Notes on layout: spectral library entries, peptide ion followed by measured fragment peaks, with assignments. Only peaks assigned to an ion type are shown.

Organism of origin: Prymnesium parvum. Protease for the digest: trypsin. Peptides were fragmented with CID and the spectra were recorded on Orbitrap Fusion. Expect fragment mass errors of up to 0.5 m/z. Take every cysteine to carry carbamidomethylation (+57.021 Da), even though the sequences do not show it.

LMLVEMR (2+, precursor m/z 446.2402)
Mz:647.45 | abundance:100 | annotation:y5+
Mz:245.12 | abundance:38 | annotation:b2+
Mz:217.21 | abundance:34 | annotation:a2+
Mz:534.32 | abundance:25 | annotation:y4+
Mz:358.20 | abundance:15 | annotation:b3+
Mz:435.26 | abundance:13 | annotation:y3+
Mz:437.22 | abundance:9 | annotation:prec-H2O++
Mz:306.20 | abundance:4 | annotation:y2+
Mz:457.27 | abundance:4 | annotation:b4+
Mz:429.27 | abundance:4 | annotation:a4+
Mz:778.44 | abundance:4 | annotation:y6+
Mz:324.29 | abundance:3 | annotation:y5++
Mz:228.16 | abundance:2 | annotation:b2-NH3+
Mz:175.19 | abundance:2 | annotation:y1+
Mz:586.35 | abundance:2 | annotation:b5+
Est. probability: 0.99

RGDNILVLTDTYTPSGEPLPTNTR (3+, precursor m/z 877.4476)
Mz:1168.61 | abundance:100 | annotation:y11+
Mz:798.49 | abundance:93 | annotation:y7+
Mz:588.32 | abundance:89 | annotation:y5+
Mz:584.80 | abundance:46 | annotation:y11++
Mz:1462.78 | abundance:39 | annotation:b13+
Mz:1021.95 | abundance:37 | annotation:b19++
Mz:917.05 | abundance:34 | annotation:b17++
Mz:731.89 | abundance:31 | annotation:b13++
Mz:1269.67 | abundance:30 | annotation:y12+
Mz:768.47 | abundance:27 | annotation:b7+
Mz:1169.69 | abundance:23 | annotation:y11+ 13C
Mz:635.26 | abundance:22 | annotation:y12++
Mz:672.44 | abundance:22 | annotation:b12-H2O++
Mz:1361.72 | abundance:22 | annotation:b12+
Mz:881.65 | abundance:18 | annotation:b8+
Mz:984.56 | abundance:15 | annotation:y9+
Mz:589.36 | abundance:12 | annotation:y5+ 13C
Mz:1463.66 | abundance:12 | annotation:b13+ 13C
Mz:669.44 | abundance:11 | annotation:b6+
Mz:799.46 | abundance:11 | annotation:y7+ 13C
Mz:1012.99 | abundance:10 | annotation:b19-H2O++
Mz:1198.57 | abundance:8 | annotation:b11+
Mz:907.95 | abundance:7 | annotation:b17-H2O++
Mz:1180.59 | abundance:7 | annotation:b11-H2O+
Mz:399.77 | abundance:7 | annotation:y7++
Mz:1270.54 | abundance:6 | annotation:y12+ 13C
Mz:1097.64 | abundance:6 | annotation:b10+
Mz:1121.11 | abundance:6 | annotation:b21++
Mz:1832.80 | abundance:5 | annotation:b17+
Mz:1444.80 | abundance:5 | annotation:b13-H2O+
Mz:722.94 | abundance:5 | annotation:b13-H2O++
Mz:556.27 | abundance:5 | annotation:b5+
Mz:1070.50 | abundance:4 | annotation:b20++
Mz:931.90 | abundance:4 | annotation:y17++
Mz:982.57 | abundance:4 | annotation:b9+
Mz:491.87 | abundance:4 | annotation:b9++
Est. probability: 0.99

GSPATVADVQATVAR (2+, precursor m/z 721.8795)
Mz:930.57 | abundance:100 | annotation:y9+
Mz:712.84 | abundance:62 | annotation:prec-H2O++
Mz:649.83 | abundance:60 | annotation:y13++
Mz:859.52 | abundance:43 | annotation:y8+
Mz:495.28 | abundance:39 | annotation:b6-H2O+
Mz:1029.60 | abundance:31 | annotation:y10+
Mz:645.47 | abundance:28 | annotation:y6+
Mz:566.32 | abundance:22 | annotation:b7-H2O+
Mz:517.34 | abundance:22 | annotation:y5+
Mz:446.32 | abundance:21 | annotation:y4+
Mz:513.29 | abundance:19 | annotation:b6+
Mz:744.43 | abundance:19 | annotation:y7+
Mz:584.32 | abundance:19 | annotation:b7+
Mz:345.23 | abundance:17 | annotation:y3+
Mz:1130.54 | abundance:16 | annotation:y11+
Mz:798.44 | abundance:15 | annotation:b9+
Mz:997.57 | abundance:15 | annotation:b11+
Mz:1098.52 | abundance:14 | annotation:b12+
Mz:640.83 | abundance:11 | annotation:y13-H2O++
Mz:926.45 | abundance:11 | annotation:b10+
Mz:646.34 | abundance:11 | annotation:y6+ 13C
Mz:780.42 | abundance:11 | annotation:b9-H2O+
Mz:1197.55 | abundance:10 | annotation:b13+
Mz:246.14 | abundance:9 | annotation:y2+
Mz:414.22 | abundance:9 | annotation:b5+
Mz:699.34 | abundance:8 | annotation:b8+
Mz:515.25 | abundance:8 | annotation:y10++
Mz:396.21 | abundance:7 | annotation:b5-H2O+
Mz:1080.60 | abundance:6 | annotation:b12-H2O+
Mz:1179.74 | abundance:5 | annotation:b13-H2O+
Mz:908.51 | abundance:5 | annotation:b10-H2O+
Mz:313.20 | abundance:5 | annotation:b4+
Mz:565.86 | abundance:4 | annotation:y11++
Mz:979.39 | abundance:4 | annotation:b11-H2O+
Est. probability: 0.99

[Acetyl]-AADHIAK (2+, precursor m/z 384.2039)
Mz:375.68 | abundance:100 | annotation:prec-H2O++
Mz:327.70 | abundance:75 | annotation:y6++
Mz:654.38 | abundance:71 | annotation:y6+
Mz:621.36 | abundance:51 | annotation:b6+
Mz:655.33 | abundance:39 | annotation:y6+ 13C
Mz:583.34 | abundance:38 | annotation:y5+
Mz:218.15 | abundance:35 | annotation:y2+
Mz:147.04 | abundance:30 | annotation:y1+
Mz:129.17 | abundance:26 | annotation:y1-H2O+
Mz:550.25 | abundance:26 | annotation:b5+
Mz:622.32 | abundance:26 | annotation:b6+ 13C
Mz:437.22 | abundance:25 | annotation:b4+
Mz:468.36 | abundance:23 | annotation:y4+
Mz:185.09 | abundance:20 | annotation:b2+
Mz:331.26 | abundance:16 | annotation:y3+
Mz:584.25 | abundance:15 | annotation:y5+ 13C
Mz:114.05 | abundance:13 | annotation:b1+
Mz:157.19 | abundance:10 | annotation:a2+
Mz:551.16 | abundance:10 | annotation:b5+ 13C
Mz:292.16 | abundance:10 | annotation:y5++
Mz:438.10 | abundance:9 | annotation:b4+ 13C
Mz:201.13 | abundance:7 | annotation:y2-NH3+
Est. probability: 0.99

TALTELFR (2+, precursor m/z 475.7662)
Mz:778.50 | abundance:100 | annotation:y6+
Mz:665.43 | abundance:68 | annotation:y5+
Mz:466.78 | abundance:52 | annotation:prec-H2O++
Mz:173.12 | abundance:40 | annotation:b2+
Mz:389.72 | abundance:30 | annotation:y6++
Mz:564.30 | abundance:26 | annotation:y4+
Mz:286.23 | abundance:22 | annotation:b3+
Mz:387.29 | abundance:20 | annotation:b4+
Mz:435.25 | abundance:16 | annotation:y3+
Mz:322.23 | abundance:14 | annotation:y2+
Mz:145.11 | abundance:14 | annotation:a2+
Mz:629.36 | abundance:7 | annotation:b6+
Mz:516.29 | abundance:6 | annotation:b5+
Mz:175.24 | abundance:5 | annotation:y1+
Mz:498.24 | abundance:5 | annotation:b5-H2O+
Mz:611.36 | abundance:4 | annotation:b6-H2O+
Mz:369.21 | abundance:4 | annotation:b4-H2O+
Mz:776.47 | abundance:3 | annotation:b7+
Mz:849.57 | abundance:3 | annotation:y7+
Mz:417.22 | abundance:2 | annotation:y3-H2O+
Mz:388.25 | abundance:2 | annotation:b4+ 13C
Est. probability: 0.99